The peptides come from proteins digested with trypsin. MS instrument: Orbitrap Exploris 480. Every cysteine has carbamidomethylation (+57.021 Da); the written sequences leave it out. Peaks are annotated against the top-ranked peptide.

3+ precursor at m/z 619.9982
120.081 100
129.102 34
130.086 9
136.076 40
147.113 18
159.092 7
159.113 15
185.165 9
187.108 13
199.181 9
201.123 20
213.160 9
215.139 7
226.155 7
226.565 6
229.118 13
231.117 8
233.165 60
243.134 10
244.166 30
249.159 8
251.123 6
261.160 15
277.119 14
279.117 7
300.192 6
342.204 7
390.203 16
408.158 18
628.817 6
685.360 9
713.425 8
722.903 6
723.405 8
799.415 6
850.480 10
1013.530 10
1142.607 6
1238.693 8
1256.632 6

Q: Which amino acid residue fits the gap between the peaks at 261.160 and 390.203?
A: Spacing 129.043 -> glutamate (E), residue mass 129.043.

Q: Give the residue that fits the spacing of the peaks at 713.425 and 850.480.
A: The interval measures 137.055 and matches histidine (H), residue mass 137.059.

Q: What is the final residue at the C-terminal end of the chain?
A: That is lysine (K).

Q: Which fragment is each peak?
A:
120.08: immonium F
233.17: a2
136.08: immonium Y
129.10: y1-H2O
244.17: y2
201.12: internal EV-CO
147.11: y1
390.20: b3
261.16: b2
229.12: internal EV
243.13: internal IE
850.48: y7
130.09: y1-NH3
685.36: y11++
185.17: internal VL-CO
213.16: internal VL
713.43: y6
215.14: internal IE-CO
342.20: internal IEV
226.16: y2-H2O
799.42: y13++
1256.63: y10
628.82: y10++

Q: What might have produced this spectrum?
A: FIEVLNEYHLEINPK
Confidence: very high

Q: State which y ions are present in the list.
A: y1, y2, y6, y7, y10, y11 and y13.

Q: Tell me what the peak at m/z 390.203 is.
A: For m/z 390.203, the assignment is b3: the first 3 residues (FIE), charge 1+.